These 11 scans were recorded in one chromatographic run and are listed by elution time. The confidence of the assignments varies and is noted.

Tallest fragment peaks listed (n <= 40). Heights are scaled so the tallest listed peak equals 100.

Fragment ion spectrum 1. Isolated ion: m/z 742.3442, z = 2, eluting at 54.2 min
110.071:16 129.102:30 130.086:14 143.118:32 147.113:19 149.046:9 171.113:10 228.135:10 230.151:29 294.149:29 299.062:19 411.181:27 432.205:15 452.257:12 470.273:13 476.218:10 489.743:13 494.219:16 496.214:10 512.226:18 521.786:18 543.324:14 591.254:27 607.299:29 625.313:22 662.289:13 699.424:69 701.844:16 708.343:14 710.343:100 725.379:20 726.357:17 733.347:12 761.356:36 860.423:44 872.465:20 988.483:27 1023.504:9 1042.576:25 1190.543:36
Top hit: [Carbamidomethyl]-RFDDAVVQSDM[Oxidation]K
Estimated confidence: about even, 55%
Also possible: RFD[Carbamidomethyl]DAVVQSDM[Oxidation]K - less likely, 10%; none of these - less likely, 35%
The doubt is over which residue is modified.
Assigned peaks for the first candidate:
710.343 → precursor-CH4SO++
860.423 → b7
1190.543 → b10
761.356 → b6
129.102 → y1-H2O
230.151 → y2-CH4SO
294.149 → y2
591.254 → b4
988.483 → b8
147.113 → y1
130.086 → y1-NH3
662.289 → b5
733.347 → precursor-H2O++
496.214 → y4
476.218 → b3

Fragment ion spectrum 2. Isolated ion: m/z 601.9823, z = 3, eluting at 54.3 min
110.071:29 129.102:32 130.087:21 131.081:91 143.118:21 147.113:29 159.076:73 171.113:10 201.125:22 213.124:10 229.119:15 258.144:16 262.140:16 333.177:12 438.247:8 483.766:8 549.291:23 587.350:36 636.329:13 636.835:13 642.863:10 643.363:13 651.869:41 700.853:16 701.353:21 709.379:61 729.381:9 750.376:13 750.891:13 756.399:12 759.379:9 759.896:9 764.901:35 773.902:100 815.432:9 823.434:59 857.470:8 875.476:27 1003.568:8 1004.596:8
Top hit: SAVEDEGLKGK[Dimethyl]LSEADK
Estimated confidence: about even, 45%
Also possible: SAVEDEGLKGK[Dimethyl]ISEADK - about even, 45%; none of these - less likely, 10%
The I/L forms fit the peaks equally well.
Assigned peaks for the first candidate:
773.902 → y14++
131.081 → a2
159.076 → b2
709.379 → y13++
823.434 → y15++
651.869 → y12++
587.350 → y11++
764.901 → y14-H2O++
129.102 → y1-H2O
147.113 → y1
875.476 → y8
549.291 → y15+++
201.125 → int. LS
143.118 → int. AV-CO
130.087 → y1-NH3
258.144 → b3
262.140 → y2
229.119 → int. VE
643.363 → y12-H2O++ 13C
333.177 → y3
171.113 → int. AV
642.863 → y12-H2O++
1003.568 → y9
857.470 → y8-H2O
438.247 → y8++

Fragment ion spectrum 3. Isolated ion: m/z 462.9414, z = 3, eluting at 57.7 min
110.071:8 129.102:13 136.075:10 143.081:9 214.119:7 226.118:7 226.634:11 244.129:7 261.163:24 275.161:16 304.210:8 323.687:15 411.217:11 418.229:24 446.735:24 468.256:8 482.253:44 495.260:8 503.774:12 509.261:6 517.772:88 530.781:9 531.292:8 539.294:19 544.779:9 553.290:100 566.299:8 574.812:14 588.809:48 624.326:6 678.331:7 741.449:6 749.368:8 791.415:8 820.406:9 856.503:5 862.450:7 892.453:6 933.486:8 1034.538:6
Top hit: PTRPPPPLIPSSK
Estimated confidence: highly likely, 85%
Also possible: none of these - less likely, 15%
Assigned peaks:
418.229 → y4
275.161 → b5++
323.687 → b6++
129.102 → y1-H2O
226.634 → b4++
741.449 → y7
856.503 → b8

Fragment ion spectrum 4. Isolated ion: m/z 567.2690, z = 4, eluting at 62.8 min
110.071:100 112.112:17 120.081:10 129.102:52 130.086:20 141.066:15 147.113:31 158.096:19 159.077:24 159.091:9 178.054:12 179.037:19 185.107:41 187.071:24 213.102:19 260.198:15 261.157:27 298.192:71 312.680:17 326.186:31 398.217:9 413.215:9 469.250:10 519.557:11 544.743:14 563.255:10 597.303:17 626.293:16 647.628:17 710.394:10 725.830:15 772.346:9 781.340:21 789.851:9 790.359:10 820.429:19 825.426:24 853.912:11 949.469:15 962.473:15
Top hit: [Delta:H(2)C(2)]-IWSM[Oxidation]KQDNC[Carbamidomethyl]VHDLQAHNK
Estimated confidence: highly likely, 85%
Also possible: none of these - less likely, 15%
Assigned peaks:
110.071 → H immonium
298.192 → a2
129.102 → y1-H2O
147.113 → y1
326.186 → b2
261.157 → y2
825.426 → y7
781.340 → y13-NH3++
130.086 → y1-NH3
112.112 → a1
597.303 → y5
647.628 → y16+++
962.473 → y8
725.830 → y12++
853.912 → y14++
519.557 → b12+++
710.394 → y6
790.359 → y13++ 13C
469.250 → y4
789.851 → y13++
398.217 → y3
413.215 → b3
159.091 → W immonium

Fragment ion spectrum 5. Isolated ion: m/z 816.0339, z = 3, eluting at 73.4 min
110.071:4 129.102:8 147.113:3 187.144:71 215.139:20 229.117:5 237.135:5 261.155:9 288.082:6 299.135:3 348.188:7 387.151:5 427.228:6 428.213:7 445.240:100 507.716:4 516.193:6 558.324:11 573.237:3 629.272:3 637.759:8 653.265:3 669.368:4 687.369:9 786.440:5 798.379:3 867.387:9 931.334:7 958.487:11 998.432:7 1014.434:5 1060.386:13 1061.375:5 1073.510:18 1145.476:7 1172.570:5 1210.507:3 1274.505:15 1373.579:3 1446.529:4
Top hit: TIANNHTDM[Oxidation]MEVDGDVEIPSNK
Estimated confidence: highly likely, 90%
Also possible: TIANNHTDMM[Oxidation]EVDGDVEIPSNK - less likely, 10%
The doubt is over which residue is modified.
Assigned peaks for the first candidate:
445.240 → y4
187.144 → a2
215.139 → b2
1073.510 → y10
1274.505 → b11
958.487 → y9
558.324 → y5
687.369 → y6
867.387 → b8
261.155 → y2
129.102 → y1-H2O
637.759 → b11++
348.188 → y3
428.213 → y4-NH3
1145.476 → b10
288.082 → int. DGD
427.228 → y4-H2O
1172.570 → y11
229.117 → int. EV
1014.434 → b9
786.440 → y7
387.151 → int. VDGD
110.071 → H immonium
669.368 → y6-H2O
507.716 → b9++
147.113 → y1
573.237 → b10++
299.135 → int. PSN
1210.507 → b11-CH4SO
1373.579 → b12

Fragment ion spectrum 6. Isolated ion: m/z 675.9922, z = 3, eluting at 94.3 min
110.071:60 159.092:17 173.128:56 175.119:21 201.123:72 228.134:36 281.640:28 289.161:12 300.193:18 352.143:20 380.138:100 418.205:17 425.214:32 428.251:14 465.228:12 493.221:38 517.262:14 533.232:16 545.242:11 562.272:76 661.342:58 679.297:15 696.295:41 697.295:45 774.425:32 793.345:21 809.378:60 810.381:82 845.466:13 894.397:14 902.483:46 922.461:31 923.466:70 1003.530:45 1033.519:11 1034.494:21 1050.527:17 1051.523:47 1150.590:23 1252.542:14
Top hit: C[Carbamidomethyl]VHIWNTQS[Dehydrated]GSLVHSYR
Estimated confidence: less likely, 15%
Also possible: C[Carbamidomethyl]VHIWNTQSGS[Dehydrated]LVHSYR - less likely, 15%; C[Carbamidomethyl]VHIWNT[Dehydrated]QSGSLVHSYR - less likely, 5%; none of these - more likely than not, 65%
The doubt is over which residue is modified.
Assigned peaks for the first candidate:
562.272 → y4
110.071 → H immonium
661.342 → y5
774.425 → y6
425.214 → y3
281.640 → y4++
793.345 → b6-NH3
175.119 → y1
300.193 → int. SLV
159.092 → W immonium
894.397 → b7-NH3
1252.542 → b11
545.242 → y4-NH3

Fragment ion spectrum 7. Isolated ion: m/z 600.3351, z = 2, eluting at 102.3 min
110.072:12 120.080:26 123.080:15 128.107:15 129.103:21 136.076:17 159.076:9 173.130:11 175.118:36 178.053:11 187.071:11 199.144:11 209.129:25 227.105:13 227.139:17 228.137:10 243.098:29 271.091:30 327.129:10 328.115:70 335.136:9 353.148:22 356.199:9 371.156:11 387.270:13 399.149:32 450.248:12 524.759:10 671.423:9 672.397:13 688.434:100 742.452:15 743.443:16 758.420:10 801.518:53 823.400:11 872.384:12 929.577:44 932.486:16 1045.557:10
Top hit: [Delta:H(2)C(2)]-EDGAISTIVLR
Estimated confidence: highly likely, 90%
Assigned peaks:
688.434 → y6
328.115 → b3
801.518 → y7
929.577 → y9
175.118 → y1
399.149 → b4
271.091 → b2
243.098 → a2
387.270 → y3
371.156 → a4

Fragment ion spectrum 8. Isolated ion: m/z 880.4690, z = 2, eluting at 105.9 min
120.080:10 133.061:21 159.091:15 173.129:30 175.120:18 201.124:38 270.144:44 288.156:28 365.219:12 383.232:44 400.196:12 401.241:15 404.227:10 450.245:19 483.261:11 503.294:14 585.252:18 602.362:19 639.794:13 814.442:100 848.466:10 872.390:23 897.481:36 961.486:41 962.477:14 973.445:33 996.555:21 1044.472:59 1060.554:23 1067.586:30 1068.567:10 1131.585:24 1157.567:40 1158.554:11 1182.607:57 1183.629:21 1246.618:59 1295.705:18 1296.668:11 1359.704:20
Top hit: SLSLIDAVM[Oxidation]PDVVQTR
Estimated confidence: almost certain, 99%
Assigned peaks:
814.442 → y7
1246.618 → y11
1182.607 → y11-CH4SO
270.144 → b3-H2O
383.232 → b4-H2O
961.486 → y8
201.124 → b2
897.481 → y8-CH4SO
1067.586 → y10-CH4SO
173.129 → a2
288.156 → b3
1131.585 → y10
1060.554 → y9
996.555 → y9-CH4SO
1359.704 → y12
602.362 → y5
175.120 → y1
1295.705 → y12-CH4SO
401.241 → b4
503.294 → y4
848.466 → precursor-CH4SO++
404.227 → y3

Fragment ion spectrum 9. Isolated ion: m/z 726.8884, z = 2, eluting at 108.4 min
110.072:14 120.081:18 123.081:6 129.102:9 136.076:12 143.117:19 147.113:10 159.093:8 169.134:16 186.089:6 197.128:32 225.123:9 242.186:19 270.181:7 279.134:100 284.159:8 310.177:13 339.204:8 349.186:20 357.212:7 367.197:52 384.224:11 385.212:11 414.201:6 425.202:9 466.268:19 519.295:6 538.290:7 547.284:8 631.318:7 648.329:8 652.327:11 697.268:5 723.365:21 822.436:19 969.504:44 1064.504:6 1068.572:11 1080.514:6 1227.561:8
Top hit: [Delta:H(2)C(2)]-LGSTVFVANLDYK
Estimated confidence: highly likely, 90%
Assigned peaks:
367.197 → b4-H2O
969.504 → y8
197.128 → b2
723.365 → y6
466.268 → b5-H2O
822.436 → y7
120.081 → F immonium
169.134 → a2
310.177 → y2
136.076 → Y immonium
1068.572 → y9
652.327 → y5
385.212 → b4
147.113 → y1
425.202 → y3
129.102 → y1-H2O
284.159 → b3
648.329 → y12-H2O++
538.290 → y4
357.212 → a4
186.089 → int. AN
414.201 → int. ANLD

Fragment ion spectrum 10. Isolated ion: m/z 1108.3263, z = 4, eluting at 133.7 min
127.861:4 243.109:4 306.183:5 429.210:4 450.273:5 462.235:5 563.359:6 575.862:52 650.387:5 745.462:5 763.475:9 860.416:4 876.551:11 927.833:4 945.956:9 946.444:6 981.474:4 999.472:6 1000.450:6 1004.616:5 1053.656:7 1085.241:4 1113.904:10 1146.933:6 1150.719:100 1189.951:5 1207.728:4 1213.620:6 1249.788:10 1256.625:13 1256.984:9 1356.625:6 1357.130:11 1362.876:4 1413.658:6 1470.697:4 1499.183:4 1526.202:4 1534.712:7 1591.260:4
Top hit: no confident match

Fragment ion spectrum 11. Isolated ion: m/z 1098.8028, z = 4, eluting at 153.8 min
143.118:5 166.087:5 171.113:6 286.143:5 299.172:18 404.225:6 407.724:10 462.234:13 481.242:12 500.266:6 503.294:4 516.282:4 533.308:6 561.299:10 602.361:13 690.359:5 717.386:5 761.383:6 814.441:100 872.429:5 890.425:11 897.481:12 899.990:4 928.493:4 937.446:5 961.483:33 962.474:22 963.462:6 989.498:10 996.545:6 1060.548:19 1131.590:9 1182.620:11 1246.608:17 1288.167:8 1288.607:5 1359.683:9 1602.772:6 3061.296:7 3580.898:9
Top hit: not identified

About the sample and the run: Species: Mus musculus. The sample: strain: Flp-In T-REx 293; material: cells; genotype: TBLR1 knockout; treatment: bait: wild-type TBLR1-mCherry. Proteins were cut into peptides with trypsin. These are HCD spectra.